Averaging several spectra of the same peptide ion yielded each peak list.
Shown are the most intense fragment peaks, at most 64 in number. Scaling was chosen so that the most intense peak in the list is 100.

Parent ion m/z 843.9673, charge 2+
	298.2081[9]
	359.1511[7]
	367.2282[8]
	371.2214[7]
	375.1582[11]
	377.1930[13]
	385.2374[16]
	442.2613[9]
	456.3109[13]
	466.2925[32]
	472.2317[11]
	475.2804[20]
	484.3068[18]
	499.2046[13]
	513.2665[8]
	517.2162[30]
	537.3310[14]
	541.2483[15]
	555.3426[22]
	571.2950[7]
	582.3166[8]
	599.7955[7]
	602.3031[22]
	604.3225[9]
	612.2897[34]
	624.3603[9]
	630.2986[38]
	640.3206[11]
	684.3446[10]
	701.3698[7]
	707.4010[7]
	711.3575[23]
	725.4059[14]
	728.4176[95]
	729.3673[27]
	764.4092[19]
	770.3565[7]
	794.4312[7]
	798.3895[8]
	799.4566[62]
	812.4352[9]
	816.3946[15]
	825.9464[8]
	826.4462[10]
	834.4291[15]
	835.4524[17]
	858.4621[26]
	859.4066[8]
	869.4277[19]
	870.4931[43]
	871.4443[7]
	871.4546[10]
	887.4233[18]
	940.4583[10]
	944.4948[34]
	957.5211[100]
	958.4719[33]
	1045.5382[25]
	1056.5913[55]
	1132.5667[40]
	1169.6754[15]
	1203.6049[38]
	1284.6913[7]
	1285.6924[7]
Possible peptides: {"LLASVASTSGPVNLTEK": "99%"}
PTMs: none | Molecular formula: C73H127N19O26 | Calculated monoisotopic mass: 1685.9200 Da | Intensity explained: 27% | Bond coverage: 7 of 16
What each peak is: y11 1132.5667 | y12 1203.6049 | y9 944.4948 | b5-18 466.2925 | y10 1045.5382 | y12^2+ 602.3031 | b6 555.3426 | b5 484.3068 | b4 385.2374 | b6-18 537.3310 | b8-18 725.4059 | a5 456.3109 | y5 604.3225 | b9-18 812.4352 | b7-18 624.3603 | b3 298.2081 | b4-18 367.2282 | int. LASV 371.2214

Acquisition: Sample: Zea mays. Precursor fragmentation: CID.